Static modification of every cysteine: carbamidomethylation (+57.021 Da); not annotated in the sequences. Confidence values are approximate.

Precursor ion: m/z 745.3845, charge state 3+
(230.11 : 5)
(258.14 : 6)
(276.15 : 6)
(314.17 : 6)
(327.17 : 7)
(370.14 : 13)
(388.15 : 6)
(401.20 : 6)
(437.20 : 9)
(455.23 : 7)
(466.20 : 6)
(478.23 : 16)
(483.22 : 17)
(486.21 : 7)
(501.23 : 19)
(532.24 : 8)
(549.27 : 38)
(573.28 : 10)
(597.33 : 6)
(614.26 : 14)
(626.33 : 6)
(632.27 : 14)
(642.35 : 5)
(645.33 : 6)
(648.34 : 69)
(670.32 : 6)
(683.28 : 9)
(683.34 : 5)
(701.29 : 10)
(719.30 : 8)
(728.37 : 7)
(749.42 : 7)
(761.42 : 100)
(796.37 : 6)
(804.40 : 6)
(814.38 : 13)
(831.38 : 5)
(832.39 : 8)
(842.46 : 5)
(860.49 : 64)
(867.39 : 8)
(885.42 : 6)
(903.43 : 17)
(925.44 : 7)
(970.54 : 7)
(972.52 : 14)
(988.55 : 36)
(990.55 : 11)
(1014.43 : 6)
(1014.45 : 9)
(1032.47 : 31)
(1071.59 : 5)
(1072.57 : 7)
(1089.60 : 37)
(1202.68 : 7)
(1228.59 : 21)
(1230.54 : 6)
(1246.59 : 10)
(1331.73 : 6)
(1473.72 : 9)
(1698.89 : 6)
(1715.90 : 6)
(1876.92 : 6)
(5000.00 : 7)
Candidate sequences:
1. ESNGLMSLAELTQVLVAMAEK - 0.99
PTMs: none; Intensity explained: 78%; Cleavages seen: 15 of 20; Neutral mass: 2233.132 Da; Order not shown by the fragments: E1-G4, M18-A19, E20-K21
Assignments:
m/z 230.11: internal TQ
m/z 258.14: y_2-H2O
m/z 276.15: y_2
m/z 314.17: internal LAE
m/z 370.14: b_4-H2O
m/z 388.15: b_4
m/z 401.20: internal SLAE
m/z 478.23: y_4
m/z 483.22: b_5-H2O
m/z 501.23: b_5
m/z 532.24: y_5-NH3
m/z 549.27: y_5
m/z 614.26: b_6-H2O
m/z 632.27: b_6
m/z 648.34: y_6
m/z 701.29: b_7-H2O
m/z 719.30: b_7
m/z 749.42: y_14-H2O++
m/z 761.42: y_7
m/z 804.40: a_8
m/z 814.38: b_8-H2O
m/z 832.39: b_8
m/z 860.49: y_8
m/z 885.42: b_9-H2O
m/z 903.43: b_9
m/z 970.54: y_9-H2O
m/z 988.55: y_9
m/z 1014.45: b_10-H2O
m/z 1032.47: b_10
m/z 1071.59: y_10-H2O
m/z 1072.57: y_10-NH3
m/z 1089.60: y_10
m/z 1202.68: y_11
m/z 1228.59: b_12-H2O
m/z 1246.59: b_12
m/z 1331.73: y_12
m/z 1473.72: b_14
m/z 1715.90: y_16-H2O

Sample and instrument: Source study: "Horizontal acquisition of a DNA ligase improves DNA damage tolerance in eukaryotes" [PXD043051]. The sample was taken from Adineta vaga. Experimental condition: material: whole animal soluble protein extract. The digest was prepared with trypsin. Instrument of acquisition: timsTOF Pro.